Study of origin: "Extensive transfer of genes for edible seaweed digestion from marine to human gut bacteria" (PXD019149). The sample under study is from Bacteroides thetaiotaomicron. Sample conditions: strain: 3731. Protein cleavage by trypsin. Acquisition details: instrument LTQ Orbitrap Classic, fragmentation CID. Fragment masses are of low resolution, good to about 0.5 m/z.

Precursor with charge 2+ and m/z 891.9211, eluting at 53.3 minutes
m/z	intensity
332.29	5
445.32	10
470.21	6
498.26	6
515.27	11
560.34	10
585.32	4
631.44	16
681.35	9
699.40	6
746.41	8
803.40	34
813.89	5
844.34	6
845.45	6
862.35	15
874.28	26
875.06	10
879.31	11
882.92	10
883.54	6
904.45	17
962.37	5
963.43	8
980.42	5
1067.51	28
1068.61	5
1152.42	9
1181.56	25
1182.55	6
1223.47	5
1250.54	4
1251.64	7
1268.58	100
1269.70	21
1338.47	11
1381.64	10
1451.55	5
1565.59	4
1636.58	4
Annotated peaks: {"332.29": "y3+ +NAK", "445.32": "y4+ +L", "560.34": "y5+ +D", "631.44": "y6+ +A", "746.41": "y7+ +D", "803.40": "y8+ +G", "904.45": "y9+ +T", "1067.51": "y10+ +Y", "1181.56": "y11+ +N", "1268.58": "y12+ +S", "1381.64": "y13+ +I", "813.89": "y15++ +MN", "515.27": "b5+", "879.31": "b8+ +SNY", "980.42": "b9+ +T", "1152.42": "b11+ +GD", "1223.47": "b12+ +A", "1338.47": "b13+ +D", "1451.55": "b14+ +L", "1565.59": "b15+ +N", "1250.54": "y12-H2O+", "1251.64": "y12-NH3+", "498.26": "b5-NH3+", "585.32": "b6-NH3+", "699.40": "b7-NH3+", "862.35": "b8-NH3+", "962.37": "b9-H2O+", "963.43": "b9-NH3+", "882.92": "precursor-H2O++", "1068.61": "y10+ 13C", "1182.55": "y11+ 13C", "1269.70": "y12+ 13C"}
Sequence: VGMNISNYTGDADLNAK, 0.99
Monoisotopic mass: 1781.8254 Da
Error: +1.3 ppm
Matched intensity: 86%
Bond coverage: 13 of 16